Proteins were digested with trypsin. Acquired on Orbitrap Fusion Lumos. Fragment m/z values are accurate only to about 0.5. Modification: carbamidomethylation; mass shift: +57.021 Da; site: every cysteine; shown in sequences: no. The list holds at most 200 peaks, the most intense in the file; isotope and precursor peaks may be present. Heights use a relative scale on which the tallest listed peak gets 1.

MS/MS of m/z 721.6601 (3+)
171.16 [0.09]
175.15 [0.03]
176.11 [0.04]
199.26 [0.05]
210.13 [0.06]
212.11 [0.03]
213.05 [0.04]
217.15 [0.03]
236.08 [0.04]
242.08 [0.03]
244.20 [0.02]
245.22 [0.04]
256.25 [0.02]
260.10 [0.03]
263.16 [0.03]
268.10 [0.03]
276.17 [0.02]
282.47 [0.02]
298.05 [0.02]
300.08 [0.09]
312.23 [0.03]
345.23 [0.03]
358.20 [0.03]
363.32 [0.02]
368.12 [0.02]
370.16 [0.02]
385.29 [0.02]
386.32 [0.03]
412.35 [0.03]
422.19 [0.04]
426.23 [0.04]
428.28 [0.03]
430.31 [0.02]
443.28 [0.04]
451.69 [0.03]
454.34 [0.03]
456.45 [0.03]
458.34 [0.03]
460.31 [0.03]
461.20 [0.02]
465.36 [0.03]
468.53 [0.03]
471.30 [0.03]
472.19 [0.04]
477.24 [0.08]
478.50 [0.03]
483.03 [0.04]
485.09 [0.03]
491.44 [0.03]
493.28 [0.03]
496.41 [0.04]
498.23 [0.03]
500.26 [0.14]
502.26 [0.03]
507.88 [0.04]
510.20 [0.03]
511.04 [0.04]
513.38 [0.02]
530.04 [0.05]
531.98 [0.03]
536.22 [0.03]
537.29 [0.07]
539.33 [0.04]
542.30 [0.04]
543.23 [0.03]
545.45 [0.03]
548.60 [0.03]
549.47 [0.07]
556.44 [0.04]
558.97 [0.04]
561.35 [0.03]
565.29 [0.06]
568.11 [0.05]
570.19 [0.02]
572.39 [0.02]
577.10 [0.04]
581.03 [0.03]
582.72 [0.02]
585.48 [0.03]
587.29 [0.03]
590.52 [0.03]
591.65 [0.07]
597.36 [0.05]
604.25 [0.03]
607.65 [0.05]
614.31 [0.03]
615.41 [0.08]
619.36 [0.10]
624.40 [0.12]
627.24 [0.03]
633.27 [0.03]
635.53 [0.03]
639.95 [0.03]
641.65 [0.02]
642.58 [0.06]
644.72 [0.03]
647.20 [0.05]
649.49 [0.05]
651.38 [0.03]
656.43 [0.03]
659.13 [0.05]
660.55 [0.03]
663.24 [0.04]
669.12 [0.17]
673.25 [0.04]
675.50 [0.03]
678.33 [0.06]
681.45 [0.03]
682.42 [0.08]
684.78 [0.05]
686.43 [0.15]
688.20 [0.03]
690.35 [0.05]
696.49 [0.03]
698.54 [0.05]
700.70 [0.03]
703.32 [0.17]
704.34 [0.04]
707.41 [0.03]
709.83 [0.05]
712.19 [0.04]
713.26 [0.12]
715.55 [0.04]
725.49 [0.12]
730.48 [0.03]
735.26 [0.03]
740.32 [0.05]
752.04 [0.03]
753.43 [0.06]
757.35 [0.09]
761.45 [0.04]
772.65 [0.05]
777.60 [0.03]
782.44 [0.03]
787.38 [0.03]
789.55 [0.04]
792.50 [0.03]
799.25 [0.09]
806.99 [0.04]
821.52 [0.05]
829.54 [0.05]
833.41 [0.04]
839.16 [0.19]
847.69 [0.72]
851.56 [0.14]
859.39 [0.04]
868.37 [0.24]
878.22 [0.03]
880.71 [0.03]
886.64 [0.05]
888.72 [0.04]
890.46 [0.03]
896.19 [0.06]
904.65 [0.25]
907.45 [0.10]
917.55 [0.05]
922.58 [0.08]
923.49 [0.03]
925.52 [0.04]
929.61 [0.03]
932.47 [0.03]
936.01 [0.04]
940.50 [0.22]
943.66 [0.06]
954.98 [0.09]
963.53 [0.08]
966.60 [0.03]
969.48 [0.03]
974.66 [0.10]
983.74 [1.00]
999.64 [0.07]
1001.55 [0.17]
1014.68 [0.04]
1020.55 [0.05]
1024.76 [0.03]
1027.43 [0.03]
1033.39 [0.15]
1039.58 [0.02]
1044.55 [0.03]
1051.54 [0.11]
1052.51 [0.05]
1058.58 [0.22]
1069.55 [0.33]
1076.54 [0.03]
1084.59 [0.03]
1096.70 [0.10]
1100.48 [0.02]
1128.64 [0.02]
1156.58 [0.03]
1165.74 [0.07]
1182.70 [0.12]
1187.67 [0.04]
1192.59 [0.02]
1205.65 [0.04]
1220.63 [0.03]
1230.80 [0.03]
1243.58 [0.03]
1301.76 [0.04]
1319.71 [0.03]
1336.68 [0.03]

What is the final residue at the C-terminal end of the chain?
R, arginine.

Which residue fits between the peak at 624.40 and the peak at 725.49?
The difference is 101.09, which corresponds to threonine (T), residue mass 101.05.

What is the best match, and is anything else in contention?
QYM(ox)DAGADIIETNTFNSTR (99%)

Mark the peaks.
| m/z | ion |
|---|---|
| 175.15 | y1 |
| 276.17 | y2 |
| 477.24 | y4 |
| 624.40 | y5 |
| 725.49 | y6 |
| 753.43 | b7 |
| 868.37 | b8 |
| 922.58 | y8-H2O |
| 940.50 | y8 |
| 963.53 | b9-H2O |
| 1051.54 | y9-H2O |
| 1069.55 | y9 |
| 1182.70 | y10 |

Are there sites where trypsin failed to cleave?
It has none.

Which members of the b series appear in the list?
b7 and b8.